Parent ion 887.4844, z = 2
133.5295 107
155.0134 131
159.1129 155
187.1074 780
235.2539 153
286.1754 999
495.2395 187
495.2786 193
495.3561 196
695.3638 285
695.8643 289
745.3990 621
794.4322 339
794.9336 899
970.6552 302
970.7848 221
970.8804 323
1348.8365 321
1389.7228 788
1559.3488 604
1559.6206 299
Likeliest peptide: SVVVGENTEKEITLQK
Chance of being right: 60%
Other candidates: another sequence or form (40%)
Peak annotations:
a(2): 159.1129
b(2): 187.1074
b(3): 286.1754
y(12)++: 695.3638
y(12)++ iso1: 695.8643
y(14)++: 794.4322
y(12): 1389.7228

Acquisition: Taxonomy: Spironucleus salmonicida. The sample: extract: native anti-HA co-immunoprecipitation eluate. Digestion protease: trypsin. MS instrument: Orbitrap Fusion Lumos.